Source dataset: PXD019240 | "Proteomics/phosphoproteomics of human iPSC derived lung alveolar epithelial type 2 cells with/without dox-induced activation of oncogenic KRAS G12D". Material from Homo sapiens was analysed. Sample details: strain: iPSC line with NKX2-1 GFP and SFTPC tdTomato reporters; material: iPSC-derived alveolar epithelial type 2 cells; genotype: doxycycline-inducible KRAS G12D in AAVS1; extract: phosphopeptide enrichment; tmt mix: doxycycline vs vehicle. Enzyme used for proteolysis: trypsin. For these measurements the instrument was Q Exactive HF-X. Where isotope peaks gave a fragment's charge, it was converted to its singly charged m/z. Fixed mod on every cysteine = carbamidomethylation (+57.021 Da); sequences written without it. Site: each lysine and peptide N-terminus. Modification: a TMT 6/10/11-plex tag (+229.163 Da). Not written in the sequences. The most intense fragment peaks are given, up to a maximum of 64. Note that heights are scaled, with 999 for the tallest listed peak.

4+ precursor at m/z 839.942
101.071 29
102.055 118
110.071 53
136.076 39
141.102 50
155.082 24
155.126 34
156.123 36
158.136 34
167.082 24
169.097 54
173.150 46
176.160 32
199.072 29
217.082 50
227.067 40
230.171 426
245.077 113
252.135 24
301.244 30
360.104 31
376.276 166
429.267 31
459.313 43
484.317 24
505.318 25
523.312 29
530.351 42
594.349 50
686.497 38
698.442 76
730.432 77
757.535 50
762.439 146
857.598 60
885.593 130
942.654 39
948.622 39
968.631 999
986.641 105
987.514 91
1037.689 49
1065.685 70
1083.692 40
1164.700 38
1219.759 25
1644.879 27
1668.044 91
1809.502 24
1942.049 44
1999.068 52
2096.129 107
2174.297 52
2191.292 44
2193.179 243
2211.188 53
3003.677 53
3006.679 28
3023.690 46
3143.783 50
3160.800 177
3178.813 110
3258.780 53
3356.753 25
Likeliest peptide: VKAQT[Phospho]PPGPSLSGSKS[Phospho]PCPQEK
Conf.: 0.55
Next best: VKAQT[Phospho]PPGPSLS[Phospho]GSKSPCPQEK [0.10]; VKAQT[Phospho]PPGPSLSGS[Phospho]KSPCPQEK [0.10]; VKAQTPPGPS[Phospho]LSGSKS[Phospho]PCPQEK [0.05]
The peaks do not settle the modification site.
Protein match: Serine/arginine repetitive matrix protein 2 (SRRM2, Q9UQ35); Residues: 999-1020; Observed mass: 3355.739 Da
Fragment ions for the leading candidate: 101.071 is imm. Q; 102.055 is imm. E; 155.082 is int. PG; 230.171 is tag ion; 252.135 is int. PPG; 301.244 is a1; 376.276 is y1; 505.318 is y2; 686.497 is b2; 730.432 is y4; 757.535 is b3; 857.598 is a4; 885.593 is b4; 968.631 is b5-H3PO4; 987.514 is y6; 1065.685 is b6-H3PO4; 1219.759 is b8-H3PO4; 1644.879 is y11-H3PO4; 1942.049 is y14-H3PO4; 1999.068 is y15-H3PO4; 2096.129 is y16-H3PO4; 2193.179 is y17-H3PO4; 3356.753 is prec